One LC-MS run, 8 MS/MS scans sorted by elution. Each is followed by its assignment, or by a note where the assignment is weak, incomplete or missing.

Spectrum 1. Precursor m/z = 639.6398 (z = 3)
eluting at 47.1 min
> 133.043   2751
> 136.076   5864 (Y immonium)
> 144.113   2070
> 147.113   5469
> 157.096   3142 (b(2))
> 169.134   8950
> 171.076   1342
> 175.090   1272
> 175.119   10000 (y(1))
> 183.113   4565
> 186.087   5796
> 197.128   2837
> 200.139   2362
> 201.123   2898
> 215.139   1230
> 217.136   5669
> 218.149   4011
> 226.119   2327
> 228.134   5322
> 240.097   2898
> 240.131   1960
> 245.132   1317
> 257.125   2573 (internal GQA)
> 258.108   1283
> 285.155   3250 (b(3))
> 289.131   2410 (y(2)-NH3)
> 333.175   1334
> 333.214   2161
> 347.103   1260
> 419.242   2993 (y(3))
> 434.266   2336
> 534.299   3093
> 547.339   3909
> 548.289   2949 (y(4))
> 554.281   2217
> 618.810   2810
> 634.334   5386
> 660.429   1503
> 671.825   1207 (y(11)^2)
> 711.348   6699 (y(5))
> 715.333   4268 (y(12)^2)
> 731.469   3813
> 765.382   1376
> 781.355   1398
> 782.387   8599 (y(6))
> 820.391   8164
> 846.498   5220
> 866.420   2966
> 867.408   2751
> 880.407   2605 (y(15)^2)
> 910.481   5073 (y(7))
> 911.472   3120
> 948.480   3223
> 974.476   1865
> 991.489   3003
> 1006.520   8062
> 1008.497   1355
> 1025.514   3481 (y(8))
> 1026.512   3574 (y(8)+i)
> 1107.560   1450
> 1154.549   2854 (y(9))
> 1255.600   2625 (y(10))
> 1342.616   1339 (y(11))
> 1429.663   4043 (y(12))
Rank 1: VGQAMSSTEDKAYEIMR with an M+1 precursor
Conf.: confident
Chemical formula: C79H130N22O29S2 | Calculated monoisotopic mass: 1914.8815 Da | Taxon: Dreissena polymorpha | Observed mass: 1915.898 Da (M+1 peak) | Residues the ladder does not order: V1-G2, A4-M5, I15-M16

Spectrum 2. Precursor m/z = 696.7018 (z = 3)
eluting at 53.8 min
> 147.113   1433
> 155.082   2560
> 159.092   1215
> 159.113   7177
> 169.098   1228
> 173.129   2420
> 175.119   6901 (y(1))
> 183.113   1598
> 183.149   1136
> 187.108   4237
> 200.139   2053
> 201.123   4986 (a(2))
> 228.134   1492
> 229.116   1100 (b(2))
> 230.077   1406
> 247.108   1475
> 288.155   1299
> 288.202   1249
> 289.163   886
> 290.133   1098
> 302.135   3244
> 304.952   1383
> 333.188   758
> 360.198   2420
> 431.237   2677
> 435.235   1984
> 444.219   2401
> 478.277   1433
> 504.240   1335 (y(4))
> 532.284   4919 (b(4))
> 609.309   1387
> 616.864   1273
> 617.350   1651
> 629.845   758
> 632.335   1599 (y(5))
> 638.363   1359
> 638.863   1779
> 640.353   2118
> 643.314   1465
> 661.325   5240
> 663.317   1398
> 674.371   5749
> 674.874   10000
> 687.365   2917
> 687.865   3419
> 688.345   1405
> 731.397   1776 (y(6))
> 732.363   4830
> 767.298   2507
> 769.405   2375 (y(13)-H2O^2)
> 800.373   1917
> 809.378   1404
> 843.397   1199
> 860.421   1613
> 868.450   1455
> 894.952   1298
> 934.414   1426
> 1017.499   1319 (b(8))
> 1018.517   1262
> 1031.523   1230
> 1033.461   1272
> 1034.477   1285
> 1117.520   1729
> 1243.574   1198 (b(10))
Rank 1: EVFRLQDEPELVKAEER with an M+1 precursor
Conf.: confident
Chemical formula: C91H147N25O31 | Calculated monoisotopic mass: 2086.0695 Da | Taxon: Dreissena polymorpha | Observed mass: 2087.084 Da (M+1 peak) | Residues the ladder does not order: E1-V2, F3-R4, L5-E8, P9-E10, A14-E16

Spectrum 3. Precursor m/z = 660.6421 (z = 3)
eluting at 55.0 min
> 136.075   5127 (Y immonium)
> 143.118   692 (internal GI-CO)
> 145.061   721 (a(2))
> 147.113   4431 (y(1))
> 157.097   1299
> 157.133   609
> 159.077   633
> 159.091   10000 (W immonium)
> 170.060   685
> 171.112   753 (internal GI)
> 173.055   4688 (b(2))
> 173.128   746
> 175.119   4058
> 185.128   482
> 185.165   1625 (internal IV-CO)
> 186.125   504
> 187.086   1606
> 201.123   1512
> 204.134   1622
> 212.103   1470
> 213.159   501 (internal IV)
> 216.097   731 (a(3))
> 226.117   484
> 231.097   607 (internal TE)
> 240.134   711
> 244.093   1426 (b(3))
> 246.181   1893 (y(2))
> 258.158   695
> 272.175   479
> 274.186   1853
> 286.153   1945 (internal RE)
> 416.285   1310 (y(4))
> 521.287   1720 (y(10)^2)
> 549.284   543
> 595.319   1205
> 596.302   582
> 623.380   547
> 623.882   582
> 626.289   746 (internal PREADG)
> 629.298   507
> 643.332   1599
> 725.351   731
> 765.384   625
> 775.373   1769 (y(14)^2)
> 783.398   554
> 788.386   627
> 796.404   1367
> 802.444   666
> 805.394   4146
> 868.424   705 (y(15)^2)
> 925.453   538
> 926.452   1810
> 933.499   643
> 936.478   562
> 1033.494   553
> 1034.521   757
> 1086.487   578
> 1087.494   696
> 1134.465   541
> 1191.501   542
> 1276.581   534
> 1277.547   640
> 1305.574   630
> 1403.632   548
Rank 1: DGAWTEYDGPREADGIVK with an M+1 precursor
Conf.: probable
Chemical formula: C86H127N23O31 | Calculated monoisotopic mass: 1977.9068 Da | Taxon: Dreissena polymorpha | Observed mass: 1978.904 Da (M+1 peak) | Residues the ladder does not order: D1-G2, T5-D8, G9-D14, G15-I16

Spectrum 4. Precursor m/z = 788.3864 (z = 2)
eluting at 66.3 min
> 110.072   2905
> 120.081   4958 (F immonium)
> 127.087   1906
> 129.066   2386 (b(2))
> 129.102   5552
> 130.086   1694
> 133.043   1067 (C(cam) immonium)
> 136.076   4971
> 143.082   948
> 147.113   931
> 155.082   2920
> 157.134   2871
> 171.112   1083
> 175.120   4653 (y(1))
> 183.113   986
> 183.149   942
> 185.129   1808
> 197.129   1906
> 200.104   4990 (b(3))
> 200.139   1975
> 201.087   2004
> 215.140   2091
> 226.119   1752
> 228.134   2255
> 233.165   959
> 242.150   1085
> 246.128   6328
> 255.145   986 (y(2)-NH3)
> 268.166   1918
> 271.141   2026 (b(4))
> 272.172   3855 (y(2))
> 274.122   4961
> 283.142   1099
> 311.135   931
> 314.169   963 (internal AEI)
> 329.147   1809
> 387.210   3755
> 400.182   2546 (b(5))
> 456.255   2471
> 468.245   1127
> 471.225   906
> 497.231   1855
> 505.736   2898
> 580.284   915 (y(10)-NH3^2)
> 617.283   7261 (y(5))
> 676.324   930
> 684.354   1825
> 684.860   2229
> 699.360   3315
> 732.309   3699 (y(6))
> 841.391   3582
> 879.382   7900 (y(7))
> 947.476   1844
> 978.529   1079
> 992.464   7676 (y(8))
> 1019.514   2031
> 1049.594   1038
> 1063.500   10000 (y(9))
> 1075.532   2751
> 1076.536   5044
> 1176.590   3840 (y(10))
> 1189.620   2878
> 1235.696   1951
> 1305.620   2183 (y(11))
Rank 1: GAAAEIALFDAC[Carbamidomethyl]NPR
Conf.: confident
Chemical formula: C67H106N20O22S | Calculated monoisotopic mass: 1574.7511 Da | Taxon: Dreissena polymorpha | Observed mass: 1574.758 Da | Specificity: one end was not made by the enzyme | Residues the ladder does not order: G1-A2, A11-N13

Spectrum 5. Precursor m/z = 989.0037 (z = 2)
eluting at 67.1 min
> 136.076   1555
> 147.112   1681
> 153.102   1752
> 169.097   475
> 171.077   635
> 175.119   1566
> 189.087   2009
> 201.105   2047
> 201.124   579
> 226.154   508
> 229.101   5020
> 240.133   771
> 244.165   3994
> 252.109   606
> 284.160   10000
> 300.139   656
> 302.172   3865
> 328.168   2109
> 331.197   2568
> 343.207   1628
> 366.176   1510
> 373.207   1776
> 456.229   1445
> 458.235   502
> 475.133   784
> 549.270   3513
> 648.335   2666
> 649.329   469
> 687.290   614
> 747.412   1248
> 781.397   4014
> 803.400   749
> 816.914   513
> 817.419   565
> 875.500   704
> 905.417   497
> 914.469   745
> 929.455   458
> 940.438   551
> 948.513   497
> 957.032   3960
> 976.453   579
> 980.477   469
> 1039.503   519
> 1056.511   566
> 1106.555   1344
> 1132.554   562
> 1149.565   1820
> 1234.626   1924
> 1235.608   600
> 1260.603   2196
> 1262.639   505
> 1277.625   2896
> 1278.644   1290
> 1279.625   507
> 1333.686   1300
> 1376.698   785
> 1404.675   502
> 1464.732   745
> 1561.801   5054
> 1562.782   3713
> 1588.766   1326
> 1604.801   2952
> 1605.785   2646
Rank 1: none found
Observed mass: 1975.993 Da

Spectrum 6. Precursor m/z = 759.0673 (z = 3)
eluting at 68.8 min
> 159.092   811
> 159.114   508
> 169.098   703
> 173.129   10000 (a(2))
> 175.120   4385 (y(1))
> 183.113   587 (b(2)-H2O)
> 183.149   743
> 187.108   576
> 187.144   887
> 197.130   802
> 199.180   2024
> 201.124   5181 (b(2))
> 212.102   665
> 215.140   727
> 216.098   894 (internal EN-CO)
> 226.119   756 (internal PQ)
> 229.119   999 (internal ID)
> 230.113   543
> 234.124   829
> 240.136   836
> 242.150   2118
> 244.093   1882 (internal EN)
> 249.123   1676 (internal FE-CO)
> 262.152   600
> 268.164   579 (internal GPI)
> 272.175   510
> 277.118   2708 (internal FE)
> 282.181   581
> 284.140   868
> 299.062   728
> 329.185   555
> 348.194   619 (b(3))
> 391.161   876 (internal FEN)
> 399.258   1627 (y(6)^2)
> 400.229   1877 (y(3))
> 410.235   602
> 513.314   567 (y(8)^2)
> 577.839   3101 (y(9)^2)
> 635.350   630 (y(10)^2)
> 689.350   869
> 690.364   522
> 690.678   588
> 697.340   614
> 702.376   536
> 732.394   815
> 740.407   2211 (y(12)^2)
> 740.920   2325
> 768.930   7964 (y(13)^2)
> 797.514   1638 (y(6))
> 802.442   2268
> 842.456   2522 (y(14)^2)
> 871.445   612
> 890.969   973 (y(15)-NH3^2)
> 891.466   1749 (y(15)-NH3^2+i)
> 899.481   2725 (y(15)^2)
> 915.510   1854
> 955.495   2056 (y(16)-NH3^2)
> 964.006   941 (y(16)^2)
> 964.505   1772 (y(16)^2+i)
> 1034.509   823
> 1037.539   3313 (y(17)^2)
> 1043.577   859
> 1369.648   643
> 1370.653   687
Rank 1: SIFENFGPIDEIDIKRPQR with an M+1 precursor
Conf.: confident
Chemical formula: C102H160N28O31 | Calculated monoisotopic mass: 2273.1804 Da | Taxon: Dreissena polymorpha | Observed mass: 2274.180 Da (M+1 peak) | Residues the ladder does not order: S1-I2, P8-I9, I12-D13, I14-R16, P17-Q18

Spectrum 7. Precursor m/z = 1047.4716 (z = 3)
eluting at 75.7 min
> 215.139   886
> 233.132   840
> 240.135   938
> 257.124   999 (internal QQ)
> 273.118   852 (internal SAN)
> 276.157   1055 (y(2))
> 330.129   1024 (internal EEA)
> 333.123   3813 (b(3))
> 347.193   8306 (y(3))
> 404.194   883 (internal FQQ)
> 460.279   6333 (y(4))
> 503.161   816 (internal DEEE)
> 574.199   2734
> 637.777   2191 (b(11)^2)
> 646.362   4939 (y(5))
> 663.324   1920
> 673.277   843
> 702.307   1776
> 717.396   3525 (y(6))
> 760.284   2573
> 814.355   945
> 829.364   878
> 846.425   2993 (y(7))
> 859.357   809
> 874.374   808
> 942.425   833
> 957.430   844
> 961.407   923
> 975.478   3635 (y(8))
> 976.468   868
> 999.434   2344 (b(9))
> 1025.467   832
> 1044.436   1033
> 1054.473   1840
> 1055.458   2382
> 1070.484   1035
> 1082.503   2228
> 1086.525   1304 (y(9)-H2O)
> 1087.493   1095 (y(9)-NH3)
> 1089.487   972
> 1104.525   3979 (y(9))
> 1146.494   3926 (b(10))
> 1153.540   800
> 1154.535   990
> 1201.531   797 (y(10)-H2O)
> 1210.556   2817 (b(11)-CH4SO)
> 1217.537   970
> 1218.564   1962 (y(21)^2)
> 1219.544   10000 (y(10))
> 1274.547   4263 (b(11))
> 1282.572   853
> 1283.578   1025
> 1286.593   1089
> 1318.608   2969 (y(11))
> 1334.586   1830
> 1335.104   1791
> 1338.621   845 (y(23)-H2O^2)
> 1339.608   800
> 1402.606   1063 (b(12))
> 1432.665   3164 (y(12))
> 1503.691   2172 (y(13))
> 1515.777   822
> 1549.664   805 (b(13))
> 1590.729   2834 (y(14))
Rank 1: GQM[Oxidation]LEESHAFQQFSANVDEEEAWIAEK with an M+1 precursor
Conf.: confident
Chemical formula: C136H199N35O49S | Calculated monoisotopic mass: 3138.3877 Da | Observed mass: 3139.393 Da (M+1 peak) | Residues the ladder does not order: G1-M3, L4-E6, S7-A9, E26-K27

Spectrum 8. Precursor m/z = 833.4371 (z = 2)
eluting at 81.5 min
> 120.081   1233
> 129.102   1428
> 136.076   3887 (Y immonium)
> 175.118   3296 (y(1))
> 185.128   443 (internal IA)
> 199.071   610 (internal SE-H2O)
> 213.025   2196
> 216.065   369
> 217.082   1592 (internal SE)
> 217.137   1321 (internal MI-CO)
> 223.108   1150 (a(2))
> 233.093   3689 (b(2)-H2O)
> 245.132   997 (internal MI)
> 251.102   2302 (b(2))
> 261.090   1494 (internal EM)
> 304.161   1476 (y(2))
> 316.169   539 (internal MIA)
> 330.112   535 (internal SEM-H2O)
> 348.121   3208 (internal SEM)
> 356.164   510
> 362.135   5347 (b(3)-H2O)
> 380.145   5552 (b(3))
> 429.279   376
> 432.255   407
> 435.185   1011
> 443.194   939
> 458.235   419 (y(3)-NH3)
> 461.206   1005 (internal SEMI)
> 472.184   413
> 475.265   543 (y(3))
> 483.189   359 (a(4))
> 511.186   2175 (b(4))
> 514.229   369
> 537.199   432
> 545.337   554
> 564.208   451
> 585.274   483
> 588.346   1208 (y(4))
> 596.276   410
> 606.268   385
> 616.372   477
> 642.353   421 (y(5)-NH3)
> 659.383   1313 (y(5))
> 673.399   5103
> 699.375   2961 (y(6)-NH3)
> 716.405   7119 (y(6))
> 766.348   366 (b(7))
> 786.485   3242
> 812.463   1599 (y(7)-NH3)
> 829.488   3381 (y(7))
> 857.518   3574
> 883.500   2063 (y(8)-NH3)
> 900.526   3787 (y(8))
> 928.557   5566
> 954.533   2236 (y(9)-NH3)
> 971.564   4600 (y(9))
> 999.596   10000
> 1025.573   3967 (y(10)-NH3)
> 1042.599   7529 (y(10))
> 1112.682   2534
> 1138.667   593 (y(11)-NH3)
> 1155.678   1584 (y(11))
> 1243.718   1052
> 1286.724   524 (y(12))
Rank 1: YSEMIAAALGALK[Carbamyl]ER
Conf.: probable
Chemical formula: C72H120N20O23S | Calculated monoisotopic mass: 1664.8556 Da | Observed mass: 1664.860 Da | Residues the ladder does not order: Y1-S2

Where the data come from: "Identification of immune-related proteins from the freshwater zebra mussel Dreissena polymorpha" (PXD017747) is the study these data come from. Species of origin: Dreissena polymorpha. The enzyme used for digestion was trypsin. Acquired on Q Exactive HF.